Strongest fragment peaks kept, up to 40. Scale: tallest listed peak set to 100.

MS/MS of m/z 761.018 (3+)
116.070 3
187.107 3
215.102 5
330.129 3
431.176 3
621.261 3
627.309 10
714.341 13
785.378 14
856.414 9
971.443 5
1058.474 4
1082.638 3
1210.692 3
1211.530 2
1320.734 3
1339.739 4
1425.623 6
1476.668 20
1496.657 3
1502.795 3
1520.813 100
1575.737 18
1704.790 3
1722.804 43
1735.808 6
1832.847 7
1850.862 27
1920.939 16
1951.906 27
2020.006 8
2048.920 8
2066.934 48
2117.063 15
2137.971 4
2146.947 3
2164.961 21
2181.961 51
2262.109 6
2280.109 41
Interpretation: VDDTQFVRFDSDAASPREEP
Chance of being right: 99%
Elemental formula: C97H145N27O37 | Calculated monoisotopic mass: 2280.0295 Da | Explained intensity: 58% | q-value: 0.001 | Protein: HLA class I histocompatibility antigen, B alpha chain (HLA-B, P01889) | Position in protein: 52-71 | Species: Homo sapiens
Fragment assignments:
116.070 3 y1
187.107 3 a2
215.102 5 b2
330.129 3 b3
431.176 3 b4
621.261 3 none
627.309 10 y5
714.341 13 y6
785.378 14 y7
856.414 9 y8
971.443 5 y9
1058.474 4 y10
1082.638 3 none
1210.692 3 none
1211.530 2 none
1320.734 3 none
1339.739 4 none
1425.623 6 b12
1476.668 20 y13
1496.657 3 b13
1502.795 3 none
1520.813 100 none
1575.737 18 y14
1704.790 3 y15-H2O
1722.804 43 y15
1735.808 6 none
1832.847 7 y16-H2O
1850.862 27 y16
1920.939 16 none
1951.906 27 y17
2020.006 8 none
2048.920 8 y18-H2O
2066.934 48 y18
2117.063 15 none
2137.971 4 none
2146.947 3 none
2164.961 21 none
2181.961 51 y19
2262.109 6 none
2280.109 41 none

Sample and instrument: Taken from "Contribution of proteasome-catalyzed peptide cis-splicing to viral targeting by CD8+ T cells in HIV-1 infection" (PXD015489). The sample derives from Homo sapiens. No protease was added before measurement. Acquisition was done on Orbitrap Fusion Lumos.